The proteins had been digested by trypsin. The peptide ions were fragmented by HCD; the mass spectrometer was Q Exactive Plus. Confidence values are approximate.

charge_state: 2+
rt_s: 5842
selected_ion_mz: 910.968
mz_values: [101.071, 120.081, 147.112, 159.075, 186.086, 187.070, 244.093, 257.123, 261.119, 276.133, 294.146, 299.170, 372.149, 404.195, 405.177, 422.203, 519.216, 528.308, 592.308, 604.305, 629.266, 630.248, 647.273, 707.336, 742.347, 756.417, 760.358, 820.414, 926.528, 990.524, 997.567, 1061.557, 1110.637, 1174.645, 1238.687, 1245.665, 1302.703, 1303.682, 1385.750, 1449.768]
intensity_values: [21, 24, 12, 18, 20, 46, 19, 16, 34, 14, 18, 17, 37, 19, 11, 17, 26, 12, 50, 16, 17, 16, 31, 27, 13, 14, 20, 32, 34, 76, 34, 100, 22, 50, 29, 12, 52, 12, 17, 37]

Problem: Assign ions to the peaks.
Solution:
y10: 1061.557
y9: 990.524
y13: 1302.703
y11: 1174.645
y5: 592.308
b2: 187.070
y14: 1449.768
b4: 372.149
y10-CH4SO: 997.567
y9-CH4SO: 926.528
y7: 820.414
b7: 647.273
y6: 707.336
b5: 519.216
F immonium: 120.081
Q immonium: 101.071
b8: 760.358
internal GQ: 186.086
b3: 244.093
y3-H2O: 404.195
y2: 294.146
a2: 159.075
internal GLQ: 299.170
y3: 422.203
b7-H2O: 629.266
b7-NH3: 630.248
internal AGQ: 257.123
y7-CH4SO: 756.417
y2-H2O: 276.133
b8-H2O: 742.347
y5-CH4SO: 528.308
y1: 147.112
y3-NH3: 405.177

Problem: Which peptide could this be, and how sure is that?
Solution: DAGQFGAIAGLLDGLQM[+15.9949]K, probability 0.99